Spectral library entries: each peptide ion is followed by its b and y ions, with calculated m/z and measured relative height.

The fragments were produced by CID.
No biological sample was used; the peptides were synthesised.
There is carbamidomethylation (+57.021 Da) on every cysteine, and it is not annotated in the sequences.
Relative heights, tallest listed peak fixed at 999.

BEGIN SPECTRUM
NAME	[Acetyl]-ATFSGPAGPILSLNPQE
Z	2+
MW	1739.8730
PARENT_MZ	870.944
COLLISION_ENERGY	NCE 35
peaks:
276.119 -> 30 [y2]
362.171 -> 170 [b3]
373.172 -> 999 [y3]
449.203 -> 130 [b4]
487.215 -> 509 [y4]
506.225 -> 80 [b5]
600.299 -> 140 [y5]
603.277 -> 130 [b6]
674.314 -> 290 [b7]
687.331 -> 849 [y6]
731.336 -> 410 [b8]
800.415 -> 519 [y7]
828.389 -> 160 [b9]
913.499 -> 20 [y8]
941.473 -> 559 [b10]
1010.552 -> 799 [y9]
1054.557 -> 919 [b11]
1067.573 -> 699 [y10]
1138.610 -> 20 [y11]
1141.589 -> 220 [b12]
1235.663 -> 440 [y12]
1254.673 -> 180 [b13]
1292.684 -> 220 [y13]
1368.716 -> 320 [b14]
1379.717 -> 90 [y14]
1465.769 -> 20 [b15]
END SPECTRUM

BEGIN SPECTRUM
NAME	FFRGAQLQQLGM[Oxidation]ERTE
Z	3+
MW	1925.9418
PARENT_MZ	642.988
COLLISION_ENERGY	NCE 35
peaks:
226.126 -> 10 [b3++]
249.108 -> 60 [y2]
254.637 -> 30 [b4++]
267.630 -> 20 [y4++]
295.144 -> 40 [b2]
341.147 -> 30 [y5++]
354.185 -> 40 [b6++]
369.658 -> 40 [y6++]
405.209 -> 100 [y3]
410.727 -> 60 [b7++]
426.200 -> 120 [y7++]
451.245 -> 60 [b3]
474.756 -> 140 [b8++]
490.229 -> 120 [y8++]
508.267 -> 110 [b4]
534.252 -> 180 [y4]
538.785 -> 619 [b9++]
554.259 -> 180 [y9++]
579.304 -> 310 [b5]
595.327 -> 779 [b10++]
610.801 -> 160 [y10++]
623.838 -> 629 [b11++]
674.830 -> 110 [y11++]
681.287 -> 130 [y5]
697.356 -> 150 [b12++]
707.362 -> 240 [b6]
710.348 -> 70 [y12++]
738.309 -> 819 [y6]
738.859 -> 290 [y13++]
761.877 -> 180 [b13++]
816.910 -> 150 [y14++]
820.446 -> 200 [b7]
839.928 -> 440 [b14++]
851.393 -> 310 [y7]
890.444 -> 999 [y15++]
948.505 -> 110 [b8]
979.451 -> 170 [y8]
1076.564 -> 50 [b9]
1107.510 -> 20 [y9]
1189.648 -> 10 [b10]
END SPECTRUM

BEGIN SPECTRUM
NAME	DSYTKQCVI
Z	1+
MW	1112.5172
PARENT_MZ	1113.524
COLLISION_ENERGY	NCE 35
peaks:
366.130 -> 20 [b3]
467.177 -> 110 [b4]
519.260 -> 30 [y4]
595.272 -> 70 [b5]
647.354 -> 130 [y5]
723.331 -> 410 [b6]
748.402 -> 190 [y6]
883.361 -> 270 [b7]
911.466 -> 100 [y7]
982.430 -> 999 [b8]
998.498 -> 529 [y8]
END SPECTRUM

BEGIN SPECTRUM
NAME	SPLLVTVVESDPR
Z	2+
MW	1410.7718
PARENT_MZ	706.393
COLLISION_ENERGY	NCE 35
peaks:
272.172 -> 999 [y2]
298.176 -> 80 [b3]
387.199 -> 160 [y3]
401.209 -> 20 [y7++]
411.260 -> 180 [b4]
451.733 -> 20 [y8++]
474.231 -> 160 [y4]
501.267 -> 30 [y9++]
510.329 -> 360 [b5]
557.809 -> 20 [y10++]
603.273 -> 260 [y5]
611.376 -> 200 [b6]
614.351 -> 100 [y11++]
710.445 -> 40 [b7]
801.410 -> 190 [y7]
809.513 -> 220 [b8]
902.458 -> 739 [y8]
938.556 -> 599 [b9]
1001.526 -> 450 [y9]
1025.588 -> 230 [b10]
1114.610 -> 110 [y10]
1140.615 -> 739 [b11]
1227.694 -> 30 [y11]
1237.667 -> 10 [b12]
END SPECTRUM

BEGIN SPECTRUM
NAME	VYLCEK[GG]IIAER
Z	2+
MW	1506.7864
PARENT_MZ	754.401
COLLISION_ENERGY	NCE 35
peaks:
263.139 -> 100 [b2]
304.162 -> 100 [y2]
375.199 -> 440 [y3]
376.223 -> 90 [b3]
486.777 -> 20 [y7++]
488.283 -> 340 [y4]
510.763 -> 10 [b7++]
536.254 -> 40 [b4]
566.793 -> 290 [y8++]
567.305 -> 60 [b8++]
601.367 -> 270 [y5]
623.335 -> 999 [y9++]
665.296 -> 70 [b5]
667.345 -> 20 [b10++]
704.866 -> 220 [y10++]
843.505 -> 180 [y6]
907.434 -> 100 [b6]
972.547 -> 240 [y7]
1020.518 -> 200 [b7]
1132.578 -> 330 [y8]
1133.602 -> 440 [b8]
1204.639 -> 80 [b9]
1245.662 -> 150 [y9]
1333.682 -> 100 [b10]
END SPECTRUM

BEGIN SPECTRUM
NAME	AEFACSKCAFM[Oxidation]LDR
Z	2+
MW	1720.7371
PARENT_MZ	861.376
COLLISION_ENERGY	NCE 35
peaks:
290.146 -> 40 [y2]
348.155 -> 100 [b3]
403.230 -> 50 [y3]
419.193 -> 90 [b4]
528.752 -> 20 [y8++]
550.265 -> 60 [y4]
572.268 -> 10 [y9++]
579.223 -> 70 [b5]
652.283 -> 160 [y10++]
666.255 -> 60 [b6]
687.802 -> 240 [y11++]
697.334 -> 170 [y5]
716.807 -> 20 [b12++]
761.336 -> 999 [y12++]
768.371 -> 190 [y6]
774.320 -> 40 [b13++]
794.350 -> 150 [b7]
825.857 -> 90 [y13++]
928.402 -> 519 [y7]
954.381 -> 100 [b8]
1025.418 -> 70 [b9]
1056.496 -> 160 [y8]
1143.529 -> 310 [y9]
1172.486 -> 90 [b10]
1303.559 -> 160 [y10]
1319.522 -> 20 [b11]
1374.596 -> 50 [y11]
1432.606 -> 30 [b12]
1521.665 -> 20 [y12]
1547.633 -> 210 [b13]
END SPECTRUM

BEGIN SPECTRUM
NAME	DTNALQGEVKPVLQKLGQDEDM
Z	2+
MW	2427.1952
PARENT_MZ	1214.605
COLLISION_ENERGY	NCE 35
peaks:
402.162 -> 60 [b4]
509.155 -> 20 [y4]
515.246 -> 70 [b5]
577.296 -> 10 [b11++]
626.830 -> 30 [b12++]
637.213 -> 20 [y5]
643.305 -> 70 [b6]
683.372 -> 60 [b13++]
694.235 -> 50 [y6]
700.326 -> 30 [b7]
750.890 -> 20 [y13++]
800.424 -> 20 [y14++]
807.319 -> 140 [y7]
811.449 -> 60 [b15++]
829.369 -> 130 [b8]
864.945 -> 70 [y15++]
867.991 -> 60 [b16++]
893.456 -> 110 [y16++]
896.502 -> 40 [b17++]
928.437 -> 200 [b9]
935.414 -> 290 [y8]
957.485 -> 60 [y17++]
960.531 -> 80 [b18++]
1014.028 -> 100 [y18++]
1018.045 -> 450 [b19++]
1049.546 -> 160 [y19++]
1056.532 -> 40 [b10]
1063.472 -> 80 [y9]
1082.566 -> 170 [b20++]
1106.568 -> 80 [y20++]
1140.079 -> 999 [b21++]
1153.585 -> 30 [b11]
1157.091 -> 579 [y21++]
1176.557 -> 250 [y10]
1252.653 -> 90 [b12]
1275.625 -> 40 [y11]
1365.737 -> 100 [b13]
1372.678 -> 899 [y12]
1493.796 -> 90 [b14]
1500.773 -> 380 [y13]
1599.841 -> 210 [y14]
1621.891 -> 180 [b15]
1728.884 -> 50 [y15]
1734.975 -> 160 [b16]
1785.905 -> 290 [y16]
1791.996 -> 40 [b17]
1913.964 -> 20 [y17]
1920.055 -> 20 [b18]
END SPECTRUM

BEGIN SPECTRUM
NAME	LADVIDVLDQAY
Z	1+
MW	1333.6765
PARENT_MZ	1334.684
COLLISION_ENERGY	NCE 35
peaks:
512.308 -> 20 [b5]
609.288 -> 50 [y5]
627.335 -> 30 [b6]
708.356 -> 50 [y6]
726.403 -> 260 [b7]
823.383 -> 60 [y7]
839.487 -> 180 [b8]
936.467 -> 50 [y8]
954.514 -> 130 [b9]
1082.573 -> 380 [b10]
1153.610 -> 999 [b11]
END SPECTRUM

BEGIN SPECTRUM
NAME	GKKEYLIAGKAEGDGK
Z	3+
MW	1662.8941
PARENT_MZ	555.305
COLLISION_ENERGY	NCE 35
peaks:
186.124 -> 70 [b2]
204.134 -> 130 [y2]
314.219 -> 10 [b3]
360.208 -> 10 [b6++]
376.183 -> 30 [y4]
381.193 -> 40 [y8++]
416.712 -> 100 [y9++]
443.261 -> 30 [b4]
452.269 -> 30 [b8++]
473.254 -> 40 [y10++]
505.225 -> 30 [y5]
529.796 -> 20 [y11++]
544.827 -> 40 [b10++]
576.262 -> 100 [y6]
580.345 -> 30 [b11++]
606.325 -> 20 [b5]
611.327 -> 70 [y12++]
644.867 -> 70 [b12++]
673.377 -> 20 [b13++]
675.849 -> 210 [y13++]
704.357 -> 30 [y7]
719.409 -> 60 [b6]
730.891 -> 999 [b14++]
739.896 -> 649 [y14++]
759.402 -> 50 [b15++]
761.379 -> 100 [y8]
832.493 -> 150 [b7]
903.530 -> 40 [b8]
945.500 -> 20 [y10]
960.551 -> 10 [b9]
END SPECTRUM

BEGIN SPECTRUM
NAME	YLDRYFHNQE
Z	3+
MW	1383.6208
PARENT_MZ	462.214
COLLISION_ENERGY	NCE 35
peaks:
148.060 -> 57 [y1]
274.645 -> 11 [b4++]
277.155 -> 250 [b2]
356.177 -> 23 [b5++]
390.162 -> 23 [y3]
392.182 -> 23 [b3]
429.711 -> 34 [b6++]
497.230 -> 34 [y7++]
498.240 -> 79 [b7++]
527.221 -> 11 [y4]
548.283 -> 11 [b4]
554.744 -> 999 [y8++]
555.262 -> 965 [b8++]
611.286 -> 409 [y9++]
619.291 -> 659 [b9++]
END SPECTRUM

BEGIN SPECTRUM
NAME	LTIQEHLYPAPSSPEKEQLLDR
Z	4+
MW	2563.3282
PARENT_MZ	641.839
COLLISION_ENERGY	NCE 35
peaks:
215.139 -> 10 [b2]
466.912 -> 240 [y12+++]
499.769 -> 20 [b8++]
522.942 -> 220 [y14+++]
548.295 -> 20 [b9++]
564.306 -> 40 [y9++]
577.297 -> 20 [y15+++]
583.814 -> 90 [b10++]
607.822 -> 20 [y10++]
632.340 -> 10 [b11++]
651.338 -> 20 [y11++]
699.865 -> 180 [y12++]
703.692 -> 20 [y18+++]
735.383 -> 30 [y13++]
746.378 -> 60 [y19+++]
784.073 -> 999 [y20+++]
817.755 -> 150 [y21+++]
835.467 -> 10 [b7]
865.441 -> 20 [y15++]
998.531 -> 70 [b8]
1166.620 -> 40 [b10]
END SPECTRUM